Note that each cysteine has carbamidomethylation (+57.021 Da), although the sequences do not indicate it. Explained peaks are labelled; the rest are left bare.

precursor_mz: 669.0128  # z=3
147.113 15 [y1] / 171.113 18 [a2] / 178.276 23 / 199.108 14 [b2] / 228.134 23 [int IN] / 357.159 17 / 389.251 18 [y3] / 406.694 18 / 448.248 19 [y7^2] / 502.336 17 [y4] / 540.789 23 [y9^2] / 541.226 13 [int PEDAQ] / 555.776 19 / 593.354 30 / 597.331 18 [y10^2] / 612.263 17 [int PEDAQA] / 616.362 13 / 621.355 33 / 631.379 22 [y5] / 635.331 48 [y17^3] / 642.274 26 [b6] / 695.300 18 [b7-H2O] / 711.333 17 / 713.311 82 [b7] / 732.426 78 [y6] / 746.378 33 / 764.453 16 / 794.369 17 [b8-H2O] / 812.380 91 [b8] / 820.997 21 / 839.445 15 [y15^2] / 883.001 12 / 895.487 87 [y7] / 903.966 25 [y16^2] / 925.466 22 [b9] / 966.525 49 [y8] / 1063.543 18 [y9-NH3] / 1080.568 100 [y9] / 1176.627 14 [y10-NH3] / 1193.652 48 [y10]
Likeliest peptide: TPEDAQAVINAYTEINKK, 95%
PTMs: none
Chemical formula: C87H141N23O31
Calculated monoisotopic mass: 2004.0164 Da
Precursor error: +0.1 ppm
Bonds covered: 14 of 17
Source protein: La-related protein 7 (LARP7, Q4G0J3)
Order not fixed by the main ion series: D4-Q6, N16-K17

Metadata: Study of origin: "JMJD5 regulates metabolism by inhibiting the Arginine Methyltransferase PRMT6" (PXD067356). Species in the dataset: Homo sapiens and Mus musculus. Recorded for this sample: genotype: JMJD5 catalytically dead mutant. Peptides were generated by digestion with trypsin. Note that the data were acquired on Orbitrap Fusion Lumos with HCD fragmentation.